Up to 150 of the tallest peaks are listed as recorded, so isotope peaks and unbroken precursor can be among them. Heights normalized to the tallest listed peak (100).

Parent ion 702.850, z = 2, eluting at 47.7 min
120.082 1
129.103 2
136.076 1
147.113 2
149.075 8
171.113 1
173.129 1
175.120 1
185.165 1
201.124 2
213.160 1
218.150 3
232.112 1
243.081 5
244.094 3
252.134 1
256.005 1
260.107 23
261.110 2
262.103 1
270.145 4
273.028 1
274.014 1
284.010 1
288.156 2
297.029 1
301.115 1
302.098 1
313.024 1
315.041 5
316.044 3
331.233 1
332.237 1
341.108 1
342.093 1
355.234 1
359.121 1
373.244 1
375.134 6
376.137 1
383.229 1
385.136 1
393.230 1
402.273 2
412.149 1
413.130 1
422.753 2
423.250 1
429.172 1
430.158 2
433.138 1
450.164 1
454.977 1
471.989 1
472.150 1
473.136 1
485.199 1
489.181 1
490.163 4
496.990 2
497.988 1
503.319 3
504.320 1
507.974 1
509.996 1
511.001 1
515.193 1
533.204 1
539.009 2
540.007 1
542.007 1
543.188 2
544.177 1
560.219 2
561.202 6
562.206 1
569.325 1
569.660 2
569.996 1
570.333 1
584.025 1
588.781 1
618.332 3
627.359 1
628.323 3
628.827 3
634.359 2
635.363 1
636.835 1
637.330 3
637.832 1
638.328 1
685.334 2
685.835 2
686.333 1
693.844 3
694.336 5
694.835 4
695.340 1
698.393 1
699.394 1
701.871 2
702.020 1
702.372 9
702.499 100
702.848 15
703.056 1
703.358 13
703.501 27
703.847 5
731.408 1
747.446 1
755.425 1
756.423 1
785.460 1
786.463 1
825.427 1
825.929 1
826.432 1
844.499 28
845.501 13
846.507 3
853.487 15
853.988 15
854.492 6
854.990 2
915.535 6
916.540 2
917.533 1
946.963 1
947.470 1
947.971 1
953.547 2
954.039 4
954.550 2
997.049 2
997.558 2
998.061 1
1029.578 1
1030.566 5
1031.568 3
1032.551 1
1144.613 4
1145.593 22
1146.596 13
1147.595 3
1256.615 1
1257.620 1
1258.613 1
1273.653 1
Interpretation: MQDN(deam)APLMTALAK - high
Calculated mass: 1403.6789 Da | Intensity explained: 43% | Backbone bonds with an ion: 12 of 12 | Source protein: Signal recognition particle receptor subunit alpha (SRPRA, P08240) | Protein positions: 525-537 | Taxon: Homo sapiens | Precursor neutral mass: 1403.685 Da
Annotation:
y1-H2O: 129.103
y1: 147.113
y2-NH3: 201.124
y2: 218.150
a2: 232.112
b2-NH3: 243.081
int(QD): 244.094
b2: 260.107
b2 iso1: 261.110
int(DN(deam)A): 302.098
y3: 331.233
y3 iso1: 332.237
int(QDN(deam)): 359.121
b3: 375.134
b3 iso1: 376.137
y4: 402.273
y8 2+: 422.753
int(QDN(deam)A): 430.158
b4-H2O: 472.150
b4-NH3: 473.136
b4: 490.163
y5: 503.319
y5 iso1: 504.320
a5: 533.204
b5-H2O: 543.188
b5-NH3: 544.177
b5: 561.202
b5 iso1: 562.206
int(PLMTAL): 627.359
y12-H2O 2+: 628.323
y12-H2O 2+ iso1: 628.827
y6: 634.359
y6 iso1: 635.363
y12 2+: 637.330
y12 2+ iso1: 637.832
y12 2+ iso2: 638.328
p-H2O 2+: 693.844
p-NH3 2+: 694.336
p-NH3 2+ iso1: 694.835
p-NH3 2+ iso2: 695.340
p 2+: 702.848
y7: 747.446
y8: 844.499
y8 iso1: 845.501
y8 iso2: 846.507
y9: 915.535
y9 iso1: 916.540
y10: 1030.566
y10 iso1: 1031.568
y11: 1145.593
y11 iso1: 1146.596
y11 iso2: 1147.595
y12-NH3: 1256.615
y12-NH3 iso1: 1257.620
y12-NH3 iso2: 1258.613
y12: 1273.653

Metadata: Source organism: Homo sapiens. Digestion enzyme: trypsin. Fragmentation was done with HCD.